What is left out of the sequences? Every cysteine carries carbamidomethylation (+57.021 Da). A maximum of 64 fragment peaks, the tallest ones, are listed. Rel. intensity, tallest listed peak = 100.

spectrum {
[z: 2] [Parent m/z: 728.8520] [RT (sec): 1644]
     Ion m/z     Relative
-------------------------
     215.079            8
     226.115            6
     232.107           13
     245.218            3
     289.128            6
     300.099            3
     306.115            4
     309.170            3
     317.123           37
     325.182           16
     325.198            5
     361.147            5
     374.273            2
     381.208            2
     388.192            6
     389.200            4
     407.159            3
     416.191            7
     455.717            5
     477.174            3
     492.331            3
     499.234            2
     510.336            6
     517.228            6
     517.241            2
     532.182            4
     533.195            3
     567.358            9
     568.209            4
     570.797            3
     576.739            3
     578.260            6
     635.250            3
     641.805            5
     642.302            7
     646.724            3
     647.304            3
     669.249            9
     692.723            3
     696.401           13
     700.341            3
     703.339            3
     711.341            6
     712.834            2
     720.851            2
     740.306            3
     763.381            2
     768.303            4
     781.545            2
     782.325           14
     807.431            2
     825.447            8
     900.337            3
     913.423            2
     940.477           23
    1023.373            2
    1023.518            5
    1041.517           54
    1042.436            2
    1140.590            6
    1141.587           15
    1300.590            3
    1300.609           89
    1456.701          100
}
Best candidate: GVCVTDEEGHLLK
Conf.: 70%
Alternative assignments: GVCVTDEEGHLIK (confidence 30%)
Annotated peaks (first sequence): 289.128 [a3]; 317.123 [b3]; 416.191 [b4]; 499.234 [b5-H2O]; 510.336 [y4]; 517.241 [b5]; 567.358 [y5]; 570.797 [y10++]; 641.805 [y11-H2O++]; 642.302 [y11-NH3++]; 696.401 [y6]; 700.341 [y12++]; 807.431 [y7-H2O]; 825.447 [y7]; 940.477 [y8]; 1023.518 [y9-H2O]; 1041.517 [y9]; 1140.590 [y10]; 1300.609 [y11]; 1456.701 [prec]

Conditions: Proteins were digested with trypsin.